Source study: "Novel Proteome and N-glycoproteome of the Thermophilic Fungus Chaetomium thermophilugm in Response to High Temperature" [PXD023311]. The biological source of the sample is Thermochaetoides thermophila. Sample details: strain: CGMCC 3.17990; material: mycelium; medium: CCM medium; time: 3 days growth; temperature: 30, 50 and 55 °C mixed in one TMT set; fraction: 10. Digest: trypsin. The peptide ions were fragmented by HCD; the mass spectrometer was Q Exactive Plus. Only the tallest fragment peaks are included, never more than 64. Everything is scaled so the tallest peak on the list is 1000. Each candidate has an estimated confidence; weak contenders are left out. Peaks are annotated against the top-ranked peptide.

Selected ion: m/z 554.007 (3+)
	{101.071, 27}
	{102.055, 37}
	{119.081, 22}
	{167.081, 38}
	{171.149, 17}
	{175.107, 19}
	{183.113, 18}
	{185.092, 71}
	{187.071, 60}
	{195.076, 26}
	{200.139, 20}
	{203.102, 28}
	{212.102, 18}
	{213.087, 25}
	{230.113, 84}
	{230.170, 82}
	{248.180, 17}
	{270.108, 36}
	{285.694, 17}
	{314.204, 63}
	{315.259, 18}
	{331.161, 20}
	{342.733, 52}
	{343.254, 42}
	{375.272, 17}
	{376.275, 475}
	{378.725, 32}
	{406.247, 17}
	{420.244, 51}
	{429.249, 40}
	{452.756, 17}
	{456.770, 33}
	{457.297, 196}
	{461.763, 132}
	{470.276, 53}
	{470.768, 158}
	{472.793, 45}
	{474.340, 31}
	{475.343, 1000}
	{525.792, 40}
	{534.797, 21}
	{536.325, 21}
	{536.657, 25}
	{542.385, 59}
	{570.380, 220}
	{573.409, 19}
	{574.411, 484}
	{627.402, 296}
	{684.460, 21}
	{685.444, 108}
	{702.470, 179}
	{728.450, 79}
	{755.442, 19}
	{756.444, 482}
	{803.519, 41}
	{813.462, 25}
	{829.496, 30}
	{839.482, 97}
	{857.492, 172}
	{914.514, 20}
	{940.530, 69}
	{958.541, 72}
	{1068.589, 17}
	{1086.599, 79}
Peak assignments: {"y1+ +K[TMT6plex]": 376.28, "y2+ +V": 475.34, "y3+ +V": 574.41, "y4+ +Q": 702.47, "y5+ +T": 803.52, "b1+ +[TMT6plex]-I": 343.25, "b2+ +N": 457.30, "b3+ +I": 570.38, "b4+ +G": 627.40, "b5+ +E": 756.44, "b6+ +T": 857.49, "b7+ +T": 958.54, "b8+ +Q": 1086.60, "y4-H2O+": 684.46, "y4-NH3+": 685.44, "b6-H2O+": 839.48, "b7-H2O+": 940.53, "b8-H2O+": 1068.59, "a1+": 315.26, "a3+": 542.39, "a5+": 728.45, "a6+": 829.50, "int TT-CO": 175.11, "int TT-H2O": 185.09, "int GE": 187.07, "int TT": 203.10, "int TQ-H2O": 212.10, "int TQ": 230.11, "int TTQ": 331.16, "immonium Q": 101.07, "immonium E": 102.06, "cleaved tag": 230.17}
Proposed peptides: {"[TMT6plex]-INIGETTQVVK[TMT6plex]": "99%"}
Monoisotopic mass: 1658.9973 Da; Matched intensity: 80%; Neutral mass: 1658.999 Da